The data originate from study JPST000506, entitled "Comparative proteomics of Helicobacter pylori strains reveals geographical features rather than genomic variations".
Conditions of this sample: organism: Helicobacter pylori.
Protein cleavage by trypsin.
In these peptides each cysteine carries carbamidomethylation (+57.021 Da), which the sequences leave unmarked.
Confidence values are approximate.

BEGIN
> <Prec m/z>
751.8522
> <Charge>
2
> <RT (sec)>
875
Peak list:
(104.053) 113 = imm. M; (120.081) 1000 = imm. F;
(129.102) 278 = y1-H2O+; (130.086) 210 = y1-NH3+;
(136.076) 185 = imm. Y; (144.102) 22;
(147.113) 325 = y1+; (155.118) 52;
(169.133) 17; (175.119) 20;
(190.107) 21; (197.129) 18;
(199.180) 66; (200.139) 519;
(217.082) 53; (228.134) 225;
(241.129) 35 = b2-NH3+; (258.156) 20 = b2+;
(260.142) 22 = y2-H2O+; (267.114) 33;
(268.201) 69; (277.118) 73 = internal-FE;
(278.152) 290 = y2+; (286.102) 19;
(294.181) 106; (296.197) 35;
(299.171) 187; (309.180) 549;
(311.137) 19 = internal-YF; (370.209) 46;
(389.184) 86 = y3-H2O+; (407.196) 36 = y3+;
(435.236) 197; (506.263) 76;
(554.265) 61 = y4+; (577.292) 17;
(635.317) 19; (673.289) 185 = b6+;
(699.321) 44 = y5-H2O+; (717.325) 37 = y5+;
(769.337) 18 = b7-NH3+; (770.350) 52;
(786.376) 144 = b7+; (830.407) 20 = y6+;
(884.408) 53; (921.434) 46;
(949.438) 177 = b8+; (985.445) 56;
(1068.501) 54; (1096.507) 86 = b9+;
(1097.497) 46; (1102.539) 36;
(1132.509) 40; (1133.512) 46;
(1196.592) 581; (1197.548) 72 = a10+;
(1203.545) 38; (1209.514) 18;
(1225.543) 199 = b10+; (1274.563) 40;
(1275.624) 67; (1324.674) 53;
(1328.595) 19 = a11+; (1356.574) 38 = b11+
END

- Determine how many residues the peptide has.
  The peptide has 12 residues.

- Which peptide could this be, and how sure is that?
  TREGNDLYFEMK, 99%

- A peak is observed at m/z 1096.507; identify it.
  For m/z 1096.507, the assignment is b9+: the first 9 residues (TREGNDLYF), charge 1+.